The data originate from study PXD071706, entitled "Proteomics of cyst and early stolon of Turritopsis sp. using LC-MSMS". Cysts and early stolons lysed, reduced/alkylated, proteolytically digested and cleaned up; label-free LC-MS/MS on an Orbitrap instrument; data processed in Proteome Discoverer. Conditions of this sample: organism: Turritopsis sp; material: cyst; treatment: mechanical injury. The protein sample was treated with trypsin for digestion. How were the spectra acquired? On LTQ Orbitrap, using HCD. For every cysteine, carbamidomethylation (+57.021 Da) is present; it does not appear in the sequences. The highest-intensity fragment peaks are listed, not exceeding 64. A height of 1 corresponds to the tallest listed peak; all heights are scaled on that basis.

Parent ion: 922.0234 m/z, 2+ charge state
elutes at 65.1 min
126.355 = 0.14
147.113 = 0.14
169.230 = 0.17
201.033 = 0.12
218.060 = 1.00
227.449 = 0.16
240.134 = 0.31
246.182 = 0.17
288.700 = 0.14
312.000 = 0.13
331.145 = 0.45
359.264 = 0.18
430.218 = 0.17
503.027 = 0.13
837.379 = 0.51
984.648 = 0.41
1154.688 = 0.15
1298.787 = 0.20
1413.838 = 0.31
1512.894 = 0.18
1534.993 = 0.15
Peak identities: [(218.060, "b2"), (331.145, "b3"), (984.648, "y9"), (1413.838, "y13"), (1298.787, "y12"), (359.264, "y3"), (1512.894, "y14"), (246.182, "y2"), (430.218, "b4"), (147.113, "y1")]
Matches:
  GCIVDSNLSVLNLVIVK (99%)
Elemental formula: C81H143N21O25S | Backbone bonds with an ion: 8 of 16 | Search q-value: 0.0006 | Residues whose order the peaks leave open: G1-C2, S6-L8, S9-V14